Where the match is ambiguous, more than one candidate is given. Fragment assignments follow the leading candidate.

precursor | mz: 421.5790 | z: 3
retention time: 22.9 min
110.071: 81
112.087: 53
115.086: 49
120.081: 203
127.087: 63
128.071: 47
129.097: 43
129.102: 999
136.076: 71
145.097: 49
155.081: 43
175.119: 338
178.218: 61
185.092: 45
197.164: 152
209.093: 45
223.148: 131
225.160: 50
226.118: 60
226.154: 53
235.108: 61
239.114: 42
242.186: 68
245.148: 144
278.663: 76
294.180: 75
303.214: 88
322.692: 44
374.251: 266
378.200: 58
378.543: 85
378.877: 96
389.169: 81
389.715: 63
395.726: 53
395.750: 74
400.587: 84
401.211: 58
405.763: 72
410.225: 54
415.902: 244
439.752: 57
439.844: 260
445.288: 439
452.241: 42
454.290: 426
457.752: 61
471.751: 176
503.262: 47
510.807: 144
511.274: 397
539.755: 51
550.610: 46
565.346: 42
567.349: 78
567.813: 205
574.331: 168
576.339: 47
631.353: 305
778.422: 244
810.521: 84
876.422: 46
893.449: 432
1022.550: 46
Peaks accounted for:
m/z 112.09: imm. R-NH3
m/z 120.08: imm. F
m/z 175.12: y1+
m/z 223.15: y4++
m/z 225.16: b2-NH3+
m/z 242.19: b2+
m/z 278.66: y5-H2O++
m/z 303.21: y2+
m/z 374.25: y3+
m/z 378.88: y10+++
m/z 389.72: y7++
m/z 401.21: b7-NH3++
m/z 415.90: precursor-NH3+++
m/z 445.29: y4+
m/z 471.75: b9-H2O++
m/z 511.27: y9++
m/z 567.81: y10++
m/z 574.33: y5+
m/z 631.35: y6+
m/z 778.42: y7+
m/z 876.42: y8-NH3+
m/z 893.45: y8+
Best hit: KIKDFGEAAKR
Estimated probability: 0.99
PTMs: none | Molecular formula: C56H95N17O16 | Mass error: +0.7 ppm | Protein match: Serine/threonine-protein phosphatase 1 regulatory subunit 10 (PPP1R10, Q96QC0) | Protein's organism: Homo sapiens | Observed mass: 1261.715 Da

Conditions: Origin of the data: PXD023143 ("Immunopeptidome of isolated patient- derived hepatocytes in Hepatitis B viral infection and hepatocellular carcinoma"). Origin (species): Homo sapiens. Recorded for this sample: extract: HLA-I bound peptides (immunoprecipitation). Take into account that no protease digestion was applied to these peptides. For these measurements the instrument was Orbitrap Fusion Lumos and fragmentation was done by HCD.